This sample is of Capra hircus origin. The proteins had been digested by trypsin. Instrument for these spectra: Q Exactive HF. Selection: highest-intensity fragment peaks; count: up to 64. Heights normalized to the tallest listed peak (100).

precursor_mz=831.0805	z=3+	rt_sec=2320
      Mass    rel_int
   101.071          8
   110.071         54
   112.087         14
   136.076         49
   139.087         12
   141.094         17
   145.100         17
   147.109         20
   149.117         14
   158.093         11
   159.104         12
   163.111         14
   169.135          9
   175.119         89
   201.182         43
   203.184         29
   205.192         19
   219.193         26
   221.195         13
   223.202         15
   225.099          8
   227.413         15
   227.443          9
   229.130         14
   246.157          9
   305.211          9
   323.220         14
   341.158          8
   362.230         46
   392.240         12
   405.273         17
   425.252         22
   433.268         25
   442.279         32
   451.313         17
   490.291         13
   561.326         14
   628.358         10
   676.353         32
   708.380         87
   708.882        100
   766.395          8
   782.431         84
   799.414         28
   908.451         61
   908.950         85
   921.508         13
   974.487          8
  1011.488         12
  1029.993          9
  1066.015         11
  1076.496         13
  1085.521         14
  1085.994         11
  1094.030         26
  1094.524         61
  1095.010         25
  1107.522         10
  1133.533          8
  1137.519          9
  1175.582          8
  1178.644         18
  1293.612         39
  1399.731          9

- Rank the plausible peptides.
  [iTRAQ8plex]-GAGADGGGGGDGYGSLRPGWPVAR [secure, 99%]

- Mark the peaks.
  708.88 -> y13^2+ iso1, 175.12 -> y1, 708.38 -> y13^2+, 908.95 -> y19^2+ iso1, 782.43 -> y7, 908.45 -> y19^2+, 136.08 -> Imm-Y, 362.23 -> b1, 676.35 -> b5, 442.28 -> y4, 433.27 -> b2, 425.25 -> y4-17, 1178.64 -> y11-17, 405.27 -> a2, 112.09 -> Imm-R-17, 561.33 -> b4, 229.13 -> y2-17, 921.51 -> y8-17, 490.29 -> b3, 1076.50 -> b11, 158.09 -> y1-17, 628.36 -> y5, 305.21 -> intact tag, 246.16 -> y2, 1029.99 -> y22^2+, 1133.53 -> b12

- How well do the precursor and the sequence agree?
  Computed m/z 831.0842, giving -4.4 ppm error.

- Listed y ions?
  y1, y2, y4, y5, y7, y13, y19 and y22.

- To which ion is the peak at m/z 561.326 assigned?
  At m/z 561.326: b4, corresponding to the first 4 residues (GAGA), charge 1+.

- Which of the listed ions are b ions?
  b1, b2, b3, b4, b5, b11 and b12.